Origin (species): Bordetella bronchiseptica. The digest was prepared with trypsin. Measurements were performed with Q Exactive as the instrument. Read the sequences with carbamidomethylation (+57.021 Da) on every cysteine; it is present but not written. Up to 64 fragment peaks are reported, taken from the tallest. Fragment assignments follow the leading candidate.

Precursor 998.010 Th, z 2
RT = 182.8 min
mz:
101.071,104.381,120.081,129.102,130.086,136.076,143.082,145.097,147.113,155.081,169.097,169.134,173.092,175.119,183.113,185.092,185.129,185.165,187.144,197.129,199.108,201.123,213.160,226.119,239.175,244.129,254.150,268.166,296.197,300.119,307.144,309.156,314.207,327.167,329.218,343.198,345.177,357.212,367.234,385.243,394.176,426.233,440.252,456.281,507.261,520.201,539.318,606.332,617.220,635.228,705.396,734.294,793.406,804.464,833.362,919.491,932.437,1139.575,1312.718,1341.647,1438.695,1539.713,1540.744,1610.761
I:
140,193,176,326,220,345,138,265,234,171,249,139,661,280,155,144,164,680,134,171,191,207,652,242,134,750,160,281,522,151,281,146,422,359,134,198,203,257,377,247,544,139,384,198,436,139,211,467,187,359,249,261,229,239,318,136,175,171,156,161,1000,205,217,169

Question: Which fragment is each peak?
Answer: 129.102 -> y1-H2O+; 130.086 -> y1-NH3+; 136.076 -> immonium Y; 143.082 -> int(AA); 145.097 -> int(TA-CO); 147.113 -> y1+; 155.081 -> int(TA-H2O); 173.092 -> int(TA); 183.113 -> int(VT-H2O); 185.092 -> int(PS); 185.165 -> a2+; 199.108 -> int(TP); 201.123 -> int(VT); 213.160 -> b2+; 226.119 -> int(TAA-H2O); 244.129 -> int(TAA); 296.197 -> b3-H2O+; 300.119 -> int(PSD); 307.144 -> y2+; 314.207 -> b3+; 343.198 -> int(VTAA); 345.177 -> int(TAAT); 367.234 -> b4-H2O+; 385.243 -> b4+; 394.176 -> y3+; 456.281 -> b5+; 507.261 -> y4+; 520.201 -> int(PSDGY); 539.318 -> b6-H2O+; 606.332 -> y5+; 635.228 -> int(PSDGYD); 705.396 -> y6+; 804.464 -> y7+; 919.491 -> y8+; 1139.575 -> y10+; 1341.647 -> y12+; 1438.695 -> y13+; 1610.761 -> y15+

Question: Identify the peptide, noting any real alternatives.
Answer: LVTAATPSDGYDVVVLSCK
P(correct): 0.99

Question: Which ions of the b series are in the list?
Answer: b2, b3, b4 and b5.

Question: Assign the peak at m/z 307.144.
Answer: The signal at m/z 307.144 is annotated y2+: the last 2 residues (CK), charge 1+.

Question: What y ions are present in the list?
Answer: y1, y2, y3, y4, y5, y6, y7, y8, y10, y12, y13 and y15.

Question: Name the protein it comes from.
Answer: 2-dehydropantoate 2-reductase (L490_4808, A0ABR4RHB5), residues 58 to 76.